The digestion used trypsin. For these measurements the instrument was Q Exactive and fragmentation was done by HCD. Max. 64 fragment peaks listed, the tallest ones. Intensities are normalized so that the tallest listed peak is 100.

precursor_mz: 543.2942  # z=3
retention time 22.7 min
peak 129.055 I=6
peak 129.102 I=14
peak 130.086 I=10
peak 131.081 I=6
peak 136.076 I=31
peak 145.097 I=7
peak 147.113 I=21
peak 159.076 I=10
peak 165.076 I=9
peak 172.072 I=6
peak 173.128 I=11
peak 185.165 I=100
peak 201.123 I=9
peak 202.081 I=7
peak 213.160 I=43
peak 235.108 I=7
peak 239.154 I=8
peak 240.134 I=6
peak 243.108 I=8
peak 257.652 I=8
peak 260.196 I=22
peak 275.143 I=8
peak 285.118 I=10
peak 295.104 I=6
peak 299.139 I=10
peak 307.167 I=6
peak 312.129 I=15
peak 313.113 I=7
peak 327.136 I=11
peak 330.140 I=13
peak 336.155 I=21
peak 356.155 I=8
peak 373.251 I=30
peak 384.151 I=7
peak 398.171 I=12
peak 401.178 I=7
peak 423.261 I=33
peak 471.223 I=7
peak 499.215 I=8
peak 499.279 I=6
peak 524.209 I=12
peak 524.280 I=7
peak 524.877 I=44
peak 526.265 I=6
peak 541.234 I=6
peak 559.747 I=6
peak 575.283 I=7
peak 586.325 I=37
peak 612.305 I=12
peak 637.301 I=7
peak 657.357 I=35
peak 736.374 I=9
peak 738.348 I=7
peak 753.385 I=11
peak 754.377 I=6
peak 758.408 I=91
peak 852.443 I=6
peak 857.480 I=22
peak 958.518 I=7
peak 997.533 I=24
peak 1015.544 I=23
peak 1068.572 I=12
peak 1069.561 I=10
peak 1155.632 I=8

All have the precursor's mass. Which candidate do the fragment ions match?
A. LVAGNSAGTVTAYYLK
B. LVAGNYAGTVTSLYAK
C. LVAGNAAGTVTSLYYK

A, i.e. LVAGNSAGTVTAYYLK. How many b and y ions match? 10 for A, 2 for B and 4 for C.

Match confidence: confident, 99%
Peaks accounted for: y1-18 at 129.102 | y1-17 at 130.086 | internal SA-28 at 131.081 | immonium Y at 136.076 | y1 at 147.113 | internal SA at 159.076 | internal GN at 172.072 | internal TV-28 at 173.128 | a2 at 185.165 | internal TV at 201.123 | internal NS at 202.081 | b2 at 213.160 | internal AY at 235.108 | internal AGN at 243.108 | y2 at 260.196 | internal YY-28 at 299.139 | internal YY at 327.136 | internal AGNS at 330.140 | internal TAY at 336.155 | internal AYY at 398.171 | y3 at 423.261 | y9-18(2+) at 499.279 | b6-18 at 524.280 | y4 at 586.325 | y5 at 657.357 | b9-18 at 753.385 | b9-17 at 754.377 | y6 at 758.408 | b10-18 at 852.443 | y7 at 857.480 | y8 at 958.518 | y9-18 at 997.533 | y9 at 1015.544 | y10-18 at 1068.572 | y10-17 at 1069.561